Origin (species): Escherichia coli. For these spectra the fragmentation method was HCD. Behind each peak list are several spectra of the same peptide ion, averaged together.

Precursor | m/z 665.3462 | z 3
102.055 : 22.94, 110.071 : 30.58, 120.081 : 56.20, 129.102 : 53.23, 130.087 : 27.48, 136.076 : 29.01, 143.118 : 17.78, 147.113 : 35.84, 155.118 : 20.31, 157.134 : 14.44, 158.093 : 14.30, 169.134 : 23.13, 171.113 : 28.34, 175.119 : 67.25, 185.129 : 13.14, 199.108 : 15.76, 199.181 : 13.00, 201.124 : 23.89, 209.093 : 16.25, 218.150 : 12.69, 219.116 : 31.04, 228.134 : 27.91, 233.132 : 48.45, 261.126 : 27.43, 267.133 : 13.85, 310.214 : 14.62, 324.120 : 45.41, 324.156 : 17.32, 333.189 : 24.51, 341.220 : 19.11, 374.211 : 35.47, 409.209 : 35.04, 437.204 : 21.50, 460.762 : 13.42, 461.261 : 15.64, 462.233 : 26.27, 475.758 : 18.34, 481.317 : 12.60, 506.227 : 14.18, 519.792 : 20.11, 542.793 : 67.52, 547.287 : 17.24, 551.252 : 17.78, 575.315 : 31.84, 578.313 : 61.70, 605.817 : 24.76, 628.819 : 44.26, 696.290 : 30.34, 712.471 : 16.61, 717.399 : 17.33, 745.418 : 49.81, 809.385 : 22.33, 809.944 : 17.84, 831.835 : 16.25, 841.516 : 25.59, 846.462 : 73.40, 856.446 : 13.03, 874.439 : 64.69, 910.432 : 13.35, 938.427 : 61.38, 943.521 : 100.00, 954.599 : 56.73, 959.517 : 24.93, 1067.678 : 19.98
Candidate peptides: {"M[Oxidation]VENALLEIPTGLIEASR, carrying a sodium ion in place of a proton (+21.982 Da) at an undetermined site": 0.99}
Protein: D-methionine transport system permease protein MetI (metI, P31547)
Protein positions: 107-124
Assigned peaks: {"943.521": "y_9", "846.462": "y_8", "175.119": "y_1", "874.439": "b_8-CH4SO", "938.427": "b_8", "745.418": "y_7", "575.315": "y_5", "219.116": "a_2", "462.233": "y_4", "333.189": "y_3", "102.055": "imm. E", "809.944": "y_15^2+", "717.399": "y_13^2+", "158.093": "y_1-NH3", "910.432": "a_8"}